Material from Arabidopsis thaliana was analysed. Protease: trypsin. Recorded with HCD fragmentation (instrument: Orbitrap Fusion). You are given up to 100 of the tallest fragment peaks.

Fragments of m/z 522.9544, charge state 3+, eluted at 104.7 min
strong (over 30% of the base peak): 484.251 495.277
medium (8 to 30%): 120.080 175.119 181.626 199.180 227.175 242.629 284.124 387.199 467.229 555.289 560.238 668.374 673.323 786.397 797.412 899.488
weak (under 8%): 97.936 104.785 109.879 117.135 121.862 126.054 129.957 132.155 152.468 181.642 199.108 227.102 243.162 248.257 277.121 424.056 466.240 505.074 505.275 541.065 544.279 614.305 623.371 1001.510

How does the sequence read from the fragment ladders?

With m/z 522.9544 and charge 3+, the precursor has a neutral mass of 1565.841 Da.

y series | from C-terminus | start H2O + H+ (19.018):
y1 175.119: +156.101 = R
y3 387.199: +212.080 = a gap that fits D + P (order open)
y4 484.251: +97.052 = P
y5 555.289: +71.038 = A
y6 668.374: +113.085 = L/I
y7 797.412: +129.038 = E
y9 1001.510: +204.098 = a gap that fits F + G (order open)
What remains between the final y ion and the whole peptide (MH+)? 565.34 = an open gap

b series (read from the N-terminus; start 1.007, a proton):
b2 227.175: +226.168 = a mass that would fit L/I + L/I
b 623.371: +396.196 = an open gap
b 899.488: +276.117 = a gap that fits E + F (order open)

Given the precursor mass, the b ion at 227.175 and the y ion at 1001.510 break bonds that are 339.17 apart: an open gap
Given the precursor mass, the b ion at 623.371 and the y ion at 1001.510 break bonds that are 57.03 apart: G
Given the precursor mass, the b ion at 623.371 and the y ion at 797.412 break bonds that are 147.07 apart: F

Putting the steps together: <gap 226.168><gap 339.17>GFELAP<gap 212.080>R. This is not a full sequence. L stands for leucine or isoleucine, which have the same mass.

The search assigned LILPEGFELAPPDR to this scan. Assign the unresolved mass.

- LI: calculated 226.168, observed 226.168
- LPE: calculated 339.179, observed 339.17
- PD: calculated 212.080, observed 212.080
The peptide's calculated mass is 1565.845 Da.

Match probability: 99%
Ion assignments:
mz,ion
120.080,F immonium
175.119,y1
199.108,PE-28 internal
199.180,a2
227.102,PE internal
227.175,b2
242.629,y4^2+
284.124,PEG internal
387.199,y3
466.240,y4-18
467.229,y4-17
484.251,y4
555.289,y5
560.238,PEGFE internal
614.305,y11^2+
623.371,b6
668.374,y6
673.323,PEGFEL internal
797.412,y7
899.488,b8
1001.510,y9